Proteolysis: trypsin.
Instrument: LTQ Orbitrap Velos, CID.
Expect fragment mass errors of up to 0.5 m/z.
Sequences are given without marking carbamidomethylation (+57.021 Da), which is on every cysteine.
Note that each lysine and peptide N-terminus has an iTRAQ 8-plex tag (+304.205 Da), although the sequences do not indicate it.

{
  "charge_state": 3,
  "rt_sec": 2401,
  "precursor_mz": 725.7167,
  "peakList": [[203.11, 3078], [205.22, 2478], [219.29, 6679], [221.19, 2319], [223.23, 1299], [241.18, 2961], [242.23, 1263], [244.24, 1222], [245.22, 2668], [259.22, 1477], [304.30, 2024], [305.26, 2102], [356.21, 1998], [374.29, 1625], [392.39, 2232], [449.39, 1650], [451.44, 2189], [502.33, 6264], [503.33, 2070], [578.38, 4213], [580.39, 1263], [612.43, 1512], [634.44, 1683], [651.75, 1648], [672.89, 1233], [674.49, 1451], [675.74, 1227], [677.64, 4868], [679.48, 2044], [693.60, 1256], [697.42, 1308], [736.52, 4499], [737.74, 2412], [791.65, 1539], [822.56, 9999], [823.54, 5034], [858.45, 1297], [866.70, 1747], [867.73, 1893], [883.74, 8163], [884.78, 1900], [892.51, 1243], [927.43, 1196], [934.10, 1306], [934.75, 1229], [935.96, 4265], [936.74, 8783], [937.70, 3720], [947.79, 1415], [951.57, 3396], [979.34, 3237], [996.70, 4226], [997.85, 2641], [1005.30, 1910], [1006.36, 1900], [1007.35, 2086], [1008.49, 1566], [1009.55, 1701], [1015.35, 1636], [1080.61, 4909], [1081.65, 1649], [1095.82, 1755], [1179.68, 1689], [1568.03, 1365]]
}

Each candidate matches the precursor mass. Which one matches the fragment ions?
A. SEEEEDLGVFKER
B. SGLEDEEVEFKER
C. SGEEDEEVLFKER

Final answer: C, SGEEDEEVLFKER.

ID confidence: 99%
Fragment ions: {"y2": 304.30, "b1": 392.39, "b2": 449.39, "b3": 578.38, "y8^2+": 677.64, "a4": 679.48, "y3": 736.52, "b5": 822.56, "b5 M+1": 823.54, "y4-17": 866.70, "y4": 883.74, "y4 M+1": 884.78, "y12^2+": 892.51, "b11^2+": 936.74, "b6": 951.57, "y5": 996.70, "y5 M+1": 997.85, "b7": 1080.61, "b7 M+1": 1081.65, "y6": 1095.82, "b8": 1179.68}